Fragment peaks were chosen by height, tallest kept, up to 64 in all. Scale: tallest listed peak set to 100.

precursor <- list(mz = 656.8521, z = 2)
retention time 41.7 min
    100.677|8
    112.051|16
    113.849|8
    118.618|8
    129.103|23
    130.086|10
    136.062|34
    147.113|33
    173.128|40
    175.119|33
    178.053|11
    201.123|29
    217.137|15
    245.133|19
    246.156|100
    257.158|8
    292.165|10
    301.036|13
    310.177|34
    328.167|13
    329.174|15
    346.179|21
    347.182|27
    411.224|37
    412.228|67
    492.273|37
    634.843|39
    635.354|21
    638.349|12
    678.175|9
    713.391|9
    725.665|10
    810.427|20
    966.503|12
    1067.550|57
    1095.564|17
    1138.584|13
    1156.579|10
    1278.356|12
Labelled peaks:
- 175.119: y1+ +R
- 246.156: y2+ +A
- 492.273: y9++
- 201.123: b2+ +TV
- 713.391: b7+
- 1067.550: b10+ +QPE
- 1138.584: b11+ +A
- 810.427: y7-NH3+
- 1095.564: y10-NH3+
- 412.228: b8-H2O++
- 173.128: a2+
Best match: TVEGVARQPEAR
ID confidence: 0.90
Calculated mass: 1311.6895 Da
Mass error: +0.1 ppm
Protein match: ATP synthase subunit c (atpE, Q99SF0)
Species: Staphylococcus aureus
Measured neutral mass: 1311.690 Da
Order not fixed by the main ion series: T1-V2, G4-R7, Q8-E10

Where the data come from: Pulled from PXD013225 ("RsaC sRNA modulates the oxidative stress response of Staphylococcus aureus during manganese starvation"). The sample comes from Staphylococcus aureus. The proteins had been digested by trypsin.